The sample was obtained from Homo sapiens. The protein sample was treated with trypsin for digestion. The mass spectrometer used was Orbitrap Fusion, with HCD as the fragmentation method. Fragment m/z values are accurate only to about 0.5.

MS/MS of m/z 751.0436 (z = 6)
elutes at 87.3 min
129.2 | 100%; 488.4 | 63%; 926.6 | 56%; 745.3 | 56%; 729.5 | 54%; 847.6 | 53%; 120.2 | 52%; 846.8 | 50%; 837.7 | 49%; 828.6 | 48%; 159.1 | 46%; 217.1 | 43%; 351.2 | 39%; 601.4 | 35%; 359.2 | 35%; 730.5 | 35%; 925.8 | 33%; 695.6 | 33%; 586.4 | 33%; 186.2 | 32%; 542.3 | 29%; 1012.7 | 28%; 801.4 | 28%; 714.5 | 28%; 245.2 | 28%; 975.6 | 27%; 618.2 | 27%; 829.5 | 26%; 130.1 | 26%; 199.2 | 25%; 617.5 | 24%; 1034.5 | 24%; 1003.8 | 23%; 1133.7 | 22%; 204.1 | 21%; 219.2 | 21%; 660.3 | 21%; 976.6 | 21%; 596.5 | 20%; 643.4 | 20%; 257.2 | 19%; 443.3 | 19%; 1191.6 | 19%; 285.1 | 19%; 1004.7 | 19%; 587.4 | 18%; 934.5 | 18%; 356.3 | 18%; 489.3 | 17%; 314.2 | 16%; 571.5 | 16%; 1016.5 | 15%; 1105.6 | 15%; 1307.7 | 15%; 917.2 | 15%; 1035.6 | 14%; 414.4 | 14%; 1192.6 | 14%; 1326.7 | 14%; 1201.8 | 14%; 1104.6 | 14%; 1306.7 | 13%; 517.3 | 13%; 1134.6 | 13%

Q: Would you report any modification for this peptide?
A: No reportable modification.

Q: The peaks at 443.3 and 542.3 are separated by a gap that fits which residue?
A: Between the peaks lies a gap of 99.0, matching valine (V), for which the residue mass is 99.1.

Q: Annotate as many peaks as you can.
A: y2 204.1 | y3 351.2 | y4 488.4 | y5 601.4 | y6 729.5 | y7 828.6 | y8 975.6 | y9 1104.6 | y10 1191.6 | y10++ 596.5 | y11 1306.7 | b3 257.2 | b4 314.2 | b5 443.3 | b6 542.3 | b7 643.4 | b10 1034.5 | b13++ 695.6 | b14++ 745.3 | b22+++ 801.4 | y2-H2O 186.2 | b10-H2O 1016.5 | a11 1105.6 | b23+++ or b16++ 846.8 | b25+++ or y15-H2O++ 917.2 | b11 or b30+++ 1133.7 | immonium F 120.2 | immonium W 159.1 | y4 M+1 489.3 | y7 M+1 829.5 | y8 M+1 976.6 | b10 M+1 1035.6 | y10 M+1 1192.6

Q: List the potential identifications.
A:
  AGKGEVTFEDVKQVFGQTTIHQHIPFNWDSEFVQLHFGK (99%)

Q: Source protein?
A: Electrogenic aspartate/glutamate antiporter SLC25A13, mitochondrial (SLC25A13, Q9UJS0), residues 102 to 140.

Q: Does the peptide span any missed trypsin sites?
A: After K3 and K12; 2 in total.